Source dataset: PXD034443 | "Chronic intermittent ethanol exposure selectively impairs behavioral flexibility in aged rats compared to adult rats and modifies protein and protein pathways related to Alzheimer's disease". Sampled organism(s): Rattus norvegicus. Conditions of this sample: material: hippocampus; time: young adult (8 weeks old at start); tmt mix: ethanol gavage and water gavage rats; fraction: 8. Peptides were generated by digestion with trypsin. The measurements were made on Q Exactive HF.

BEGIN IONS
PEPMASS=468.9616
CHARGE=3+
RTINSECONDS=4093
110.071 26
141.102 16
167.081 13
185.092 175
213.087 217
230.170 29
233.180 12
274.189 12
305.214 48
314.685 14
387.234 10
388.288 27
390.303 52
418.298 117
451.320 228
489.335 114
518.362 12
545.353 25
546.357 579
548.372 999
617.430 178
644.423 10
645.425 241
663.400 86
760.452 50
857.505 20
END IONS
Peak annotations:
- y1, 451.32
- y2, 548.37
- y3, 663.40
- y4, 760.45
- b1, 418.30
- b2, 489.34
- b3, 546.36
- b4, 645.43
- b6, 857.51
- a1, 390.30
- a3, 518.36
- a4, 617.43
- int PD-CO, 185.09
- int PD, 213.09
- whole tag, 305.21
Peptide matches:
1) [TMTpro]-LAGVPDPK[TMTpro], 0.99
Elemental formula: C52[13C]14H111N11[15N]4O17 | Precursor mass error: -0.3 ppm | Explained intensity: 94% | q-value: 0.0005 | Protein match: Glycerol-3-phosphate phosphatase (Pgp, D3ZDK7) | Protein positions: 113-120 | Taxon: Rattus norvegicus